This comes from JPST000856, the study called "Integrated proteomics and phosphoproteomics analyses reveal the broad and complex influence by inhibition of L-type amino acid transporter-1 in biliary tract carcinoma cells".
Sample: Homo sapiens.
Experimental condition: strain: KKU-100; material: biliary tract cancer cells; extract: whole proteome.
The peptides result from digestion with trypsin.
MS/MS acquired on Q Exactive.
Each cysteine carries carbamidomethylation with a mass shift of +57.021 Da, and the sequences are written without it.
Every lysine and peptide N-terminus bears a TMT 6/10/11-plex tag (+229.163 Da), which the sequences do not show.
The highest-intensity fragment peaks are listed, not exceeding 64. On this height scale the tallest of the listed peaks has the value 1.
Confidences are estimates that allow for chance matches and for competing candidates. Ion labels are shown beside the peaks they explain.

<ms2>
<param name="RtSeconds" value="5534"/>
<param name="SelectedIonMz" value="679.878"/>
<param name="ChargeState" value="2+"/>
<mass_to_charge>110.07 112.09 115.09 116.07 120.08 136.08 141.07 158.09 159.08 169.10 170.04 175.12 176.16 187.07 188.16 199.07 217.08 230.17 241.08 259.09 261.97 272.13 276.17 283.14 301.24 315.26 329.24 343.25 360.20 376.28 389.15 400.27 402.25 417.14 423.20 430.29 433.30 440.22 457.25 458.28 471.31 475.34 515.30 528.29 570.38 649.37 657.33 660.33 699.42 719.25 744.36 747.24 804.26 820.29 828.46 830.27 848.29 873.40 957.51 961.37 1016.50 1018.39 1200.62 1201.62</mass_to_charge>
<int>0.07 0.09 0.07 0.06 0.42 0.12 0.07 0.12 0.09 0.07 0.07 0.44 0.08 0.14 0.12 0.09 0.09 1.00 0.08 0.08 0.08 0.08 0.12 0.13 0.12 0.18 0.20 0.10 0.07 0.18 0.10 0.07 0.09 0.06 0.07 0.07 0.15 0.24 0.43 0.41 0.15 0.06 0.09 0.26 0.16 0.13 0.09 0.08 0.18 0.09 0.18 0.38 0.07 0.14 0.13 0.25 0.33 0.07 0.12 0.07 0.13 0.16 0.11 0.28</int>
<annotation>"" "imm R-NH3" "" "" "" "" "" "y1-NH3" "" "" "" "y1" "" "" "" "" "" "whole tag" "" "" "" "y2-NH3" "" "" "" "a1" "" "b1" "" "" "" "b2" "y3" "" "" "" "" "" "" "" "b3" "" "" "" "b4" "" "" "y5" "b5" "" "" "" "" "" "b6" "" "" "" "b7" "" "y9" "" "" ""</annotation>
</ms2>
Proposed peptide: IGAVEEELNR (very strong)
Elemental formula: C55[13C]4H100N15[15N]O20; Calculated mass: 1357.7404 Da; Backbone bonds with an ion: 8 of 9; Precursor neutral mass: 1357.741 Da; Order not shown by the fragments: L8-N9